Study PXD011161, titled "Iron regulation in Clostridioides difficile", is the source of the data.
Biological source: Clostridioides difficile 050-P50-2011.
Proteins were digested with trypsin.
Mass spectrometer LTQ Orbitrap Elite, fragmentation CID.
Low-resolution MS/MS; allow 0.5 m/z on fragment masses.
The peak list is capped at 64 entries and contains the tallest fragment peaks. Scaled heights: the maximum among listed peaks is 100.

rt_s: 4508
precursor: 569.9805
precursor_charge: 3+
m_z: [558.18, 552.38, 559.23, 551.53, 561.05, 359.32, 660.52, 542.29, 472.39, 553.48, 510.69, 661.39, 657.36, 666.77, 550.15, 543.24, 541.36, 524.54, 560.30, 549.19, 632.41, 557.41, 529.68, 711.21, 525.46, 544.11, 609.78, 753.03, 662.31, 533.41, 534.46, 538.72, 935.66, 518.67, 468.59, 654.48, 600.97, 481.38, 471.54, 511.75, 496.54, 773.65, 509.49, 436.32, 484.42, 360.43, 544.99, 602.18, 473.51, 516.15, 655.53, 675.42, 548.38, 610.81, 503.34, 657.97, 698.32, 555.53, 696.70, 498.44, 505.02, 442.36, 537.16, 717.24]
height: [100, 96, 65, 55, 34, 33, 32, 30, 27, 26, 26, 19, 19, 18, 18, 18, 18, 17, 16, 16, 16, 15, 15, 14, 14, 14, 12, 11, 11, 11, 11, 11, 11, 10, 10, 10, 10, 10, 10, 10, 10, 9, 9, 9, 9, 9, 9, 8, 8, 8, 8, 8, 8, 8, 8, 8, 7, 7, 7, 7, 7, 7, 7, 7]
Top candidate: GKFDALSTDLTSIALR
Certainty: almost certain, 99%
Modified residues: none | Elemental formula: C75H126N20O25 | Theoretical neutral mass: 1706.9203 Da | Cleavages seen: 6 of 15 | Observed mass: 1706.920 Da | Residues the ladder does not order: G1-L6, S7-D9, T11-S12, L15-R16
Assignments: 359.32 [y3+] | 660.52 [y6+] | 472.39 [y4+] | 541.36 [y5-H2O+] | 632.41 [b6+] | 711.21 [b14++] | 773.65 [y7+] | 473.51 [y4+ iso1] | 675.42 [b13++]